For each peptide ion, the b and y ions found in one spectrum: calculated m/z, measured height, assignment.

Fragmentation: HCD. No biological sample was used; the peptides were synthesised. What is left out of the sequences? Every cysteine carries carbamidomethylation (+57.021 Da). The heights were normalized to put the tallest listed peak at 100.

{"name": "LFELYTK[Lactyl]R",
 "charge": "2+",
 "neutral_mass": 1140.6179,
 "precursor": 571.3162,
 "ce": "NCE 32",
 "peaks": {"175.119": [16, "y1"],"261.160": [53, "b2"],"320.177": [5, "y4++"],"375.235": [8, "y2"],"376.719": [1, "y5++"],"390.202": [27, "b3"],"441.240": [3, "y6++"],"476.283": [30, "y3"],"484.260": [1, "b7++"],"503.286": [1, "b4"],"514.774": [1, "y7++"],"639.346": [71, "y4"],"752.430": [53, "y5"],"767.397": [1, "b6"],"881.473": [100, "y6"],"1028.541": [25, "y7"]}}

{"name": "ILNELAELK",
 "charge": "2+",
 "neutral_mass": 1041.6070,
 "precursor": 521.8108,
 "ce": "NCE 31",
 "peaks": {"147.113": [74, "y1"],"227.175": [39, "b2"],"260.197": [37, "y2"],"341.218": [10, "b3"],"389.239": [15, "y3"],"408.727": [1, "y7++"],"460.277": [12, "y4"],"465.269": [1, "y8++"],"470.261": [9, "b4"],"573.361": [13, "y5"],"583.345": [3, "b5"],"702.403": [18, "y6"],"783.425": [2, "b7"],"816.446": [100, "y7"],"929.530": [42, "y8"]}}

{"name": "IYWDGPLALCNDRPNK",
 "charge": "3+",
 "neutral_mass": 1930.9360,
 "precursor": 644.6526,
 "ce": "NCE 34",
 "peaks": {"147.113": [33, "y1"],"257.658": [2, "y4++"],"261.156": [11, "y2"],"277.155": [30, "b2"],"315.172": [1, "y5++"],"358.208": [16, "y3"],"452.209": [6, "y7++"],"508.751": [7, "y8++"],"514.310": [34, "y4"],"544.269": [19, "y9++"],"578.261": [2, "b4"],"600.811": [5, "y10++"],"629.337": [8, "y5"],"635.282": [7, "b5"],"649.338": [38, "y11++"],"677.848": [90, "y12++"],"735.362": [43, "y13++"],"743.379": [26, "y6"],"828.402": [33, "y14++"],"903.410": [86, "y7"],"909.933": [9, "y15++"],"916.456": [2, "b8"],"1016.494": [100, "y8"],"1087.531": [83, "y9"],"1200.615": [16, "y10"],"1297.668": [12, "y11"],"1354.690": [19, "y12"],"1469.717": [18, "y13"]}}

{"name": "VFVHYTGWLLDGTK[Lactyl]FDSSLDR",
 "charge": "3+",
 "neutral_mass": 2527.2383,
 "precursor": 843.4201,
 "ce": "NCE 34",
 "peaks": {"175.119": [45, "y1"],"247.144": [12, "b2"],"290.146": [8, "y2"],"403.230": [6, "y3"],"483.271": [15, "b4"],"490.262": [13, "y4"],"577.294": [56, "y5"],"646.335": [14, "b5"],"692.321": [50, "y6"],"747.382": [10, "b6"],"804.404": [13, "b7"],"839.389": [100, "y7"],"990.483": [37, "b8"],"1039.505": [32, "y8"],"1103.567": [35, "b9"],"1140.553": [9, "y9"],"1141.558": [7, "y19++"],"1197.575": [32, "y10"],"1216.651": [10, "b10"],"1312.602": [32, "y11"],"1331.678": [5, "b11"],"1425.686": [10, "y12"],"1489.747": [7, "b13"]}}

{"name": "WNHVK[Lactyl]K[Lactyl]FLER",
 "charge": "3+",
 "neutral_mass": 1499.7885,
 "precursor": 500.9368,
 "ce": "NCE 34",
 "peaks": {"175.119": [64, "y1"],"209.126": [1, "y3++"],"282.661": [3, "y4++"],"304.162": [33, "y2"],"382.719": [2, "y5++"],"417.246": [69, "y3"],"438.188": [24, "b3"],"482.777": [4, "y6++"],"537.257": [23, "b4"],"564.314": [100, "y4"],"600.840": [9, "y8++"],"657.862": [15, "y9++"],"737.373": [38, "b5"],"764.430": [60, "y5"],"937.489": [5, "b6"],"964.546": [43, "y6"],"1063.615": [27, "y7"],"1084.557": [2, "b7"]}}

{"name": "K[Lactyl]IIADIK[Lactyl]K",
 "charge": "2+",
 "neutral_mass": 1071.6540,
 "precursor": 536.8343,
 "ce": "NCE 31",
 "peaks": {"147.113": [13, "y1"],"307.181": [1, "b5++"],"314.207": [47, "b2"],"347.229": [29, "y2"],"427.292": [11, "b3"],"460.313": [18, "y3"],"498.329": [2, "b4"],"575.340": [14, "y4"],"613.356": [11, "b5"],"646.377": [35, "y5"],"726.440": [1, "b6"],"759.461": [100, "y6"],"872.545": [12, "y7"],"926.556": [1, "b7"]}}

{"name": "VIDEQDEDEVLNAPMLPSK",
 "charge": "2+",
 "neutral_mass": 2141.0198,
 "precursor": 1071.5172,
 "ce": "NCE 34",
 "peaks": {"147.113": [15, "y1"],"213.160": [15, "b2"],"234.145": [18, "y2"],"328.187": [12, "b3"],"331.198": [100, "y3"],"444.282": [18, "y4"],"457.229": [10, "b4"],"672.375": [51, "y6"],"743.412": [14, "y7"],"857.455": [13, "y8"],"970.539": [17, "y9"],"1073.427": [9, "b9"],"1313.677": [7, "y12"],"1442.720": [6, "y13"]}}

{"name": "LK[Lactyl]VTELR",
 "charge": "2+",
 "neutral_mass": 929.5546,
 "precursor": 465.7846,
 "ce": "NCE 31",
 "peaks": {"175.119": [10, "y1"],"288.203": [22, "y2"],"314.207": [36, "b2"],"413.276": [4, "b3"],"417.246": [3, "y3"],"514.324": [1, "b4"],"518.293": [38, "y4"],"617.362": [100, "y5"],"643.366": [1, "b5"],"817.478": [25, "y6"]}}

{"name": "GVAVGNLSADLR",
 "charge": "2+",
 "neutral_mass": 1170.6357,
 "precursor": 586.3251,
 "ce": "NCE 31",
 "peaks": {"175.119": [12, "y1"],"228.134": [100, "b3"],"288.203": [17, "y2"],"327.203": [1, "b4"],"337.695": [5, "y6++"],"384.224": [6, "b5"],"423.227": [1, "y8++"],"472.762": [2, "y9++"],"474.267": [2, "y4"],"498.267": [18, "b6"],"561.299": [37, "y5"],"611.351": [2, "b7"],"674.383": [42, "y6"],"788.426": [1, "y7"],"845.448": [1, "y8"],"944.516": [36, "y9"],"997.531": [1, "b11"]}}

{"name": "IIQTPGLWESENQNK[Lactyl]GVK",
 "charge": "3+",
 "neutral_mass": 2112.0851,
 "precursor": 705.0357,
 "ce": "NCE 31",
 "peaks": {"147.113": [100, "y1"],"152.105": [1, "y3++"],"227.175": [69, "b2"],"246.181": [37, "y2"],"303.203": [59, "y3"],"355.234": [48, "b3"],"373.214": [25, "y6++"],"430.235": [19, "y7++"],"456.282": [40, "b4"],"494.757": [10, "y8++"],"503.319": [40, "y4"],"538.273": [22, "y9++"],"602.794": [2, "y10++"],"610.356": [16, "b6"],"617.362": [48, "y5"],"695.833": [21, "y11++"],"723.440": [45, "b7"],"745.420": [27, "y6"],"752.376": [4, "y12++"],"829.413": [64, "y14++"],"859.463": [81, "y7"],"879.936": [12, "y15++"],"909.519": [11, "b8"],"934.463": [1, "b16++"],"943.966": [3, "y16++"],"983.997": [1, "b17++"],"988.506": [31, "y8"],"1000.508": [7, "y17++"],"1038.562": [12, "b9"],"1075.538": [77, "y9"],"1125.594": [2, "b10"],"1204.580": [39, "y10"],"1254.636": [1, "b11"],"1390.660": [19, "y11"],"1503.744": [1, "y12"],"1560.765": [4, "y13"],"1610.781": [1, "b14"],"1657.818": [2, "y14"]}}

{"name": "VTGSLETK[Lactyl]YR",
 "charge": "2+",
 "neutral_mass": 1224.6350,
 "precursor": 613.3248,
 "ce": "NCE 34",
 "peaks": {"175.119": [11, "y1"],"201.123": [24, "b2"],"258.145": [3, "b3"],"338.182": [9, "y2"],"345.177": [4, "b4"],"441.240": [3, "y6++"],"458.261": [1, "b5"],"538.298": [9, "y3"],"563.791": [1, "y9++"],"639.346": [39, "y4"],"688.351": [1, "b7"],"768.389": [55, "y5"],"881.473": [29, "y6"],"968.505": [19, "y7"],"1025.526": [100, "y8"],"1126.574": [30, "y9"]}}

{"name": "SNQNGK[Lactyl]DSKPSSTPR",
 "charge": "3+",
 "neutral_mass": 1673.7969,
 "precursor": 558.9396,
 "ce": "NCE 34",
 "peaks": {"175.119": [2, "y1"],"202.082": [24, "b2"],"272.172": [6, "y2"],"322.672": [19, "y6++"],"330.141": [3, "b3"],"373.219": [3, "y3"],"386.719": [3, "y7++"],"430.235": [5, "y8++"],"460.251": [7, "y4"],"487.749": [13, "y9++"],"547.283": [13, "y5"],"587.807": [8, "y10++"],"616.318": [45, "y11++"],"644.336": [100, "y6"],"772.431": [6, "y7"],"859.463": [12, "y8"],"974.490": [12, "y9"],"1231.628": [1, "y11"]}}

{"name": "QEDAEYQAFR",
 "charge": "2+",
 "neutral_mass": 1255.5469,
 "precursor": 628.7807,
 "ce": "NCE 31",
 "peaks": {"175.119": [58, "y1"],"258.108": [26, "b2"],"322.187": [27, "y2"],"342.677": [5, "y5++"],"393.224": [44, "y3"],"442.717": [3, "y7++"],"444.173": [2, "b4"],"500.230": [3, "y8++"],"521.283": [63, "y4"],"573.215": [1, "b5"],"684.346": [100, "y5"],"813.389": [60, "y6"],"864.337": [3, "b7"],"884.426": [42, "y7"],"999.453": [85, "y8"],"1128.496": [11, "y9"]}}

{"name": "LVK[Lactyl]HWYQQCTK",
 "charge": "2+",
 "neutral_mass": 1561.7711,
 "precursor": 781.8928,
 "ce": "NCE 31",
 "peaks": {"147.113": [100, "y1"],"213.160": [6, "b2"],"248.160": [17, "y2"],"413.276": [56, "b3"],"450.242": [15, "b6++"],"514.272": [10, "b7++"],"550.335": [55, "b4"],"575.759": [5, "y8++"],"675.817": [43, "y9++"],"708.840": [2, "b10++"],"736.414": [57, "b5"],"899.477": [14, "b6"],"1027.536": [3, "b7"],"1155.595": [30, "b8"]}}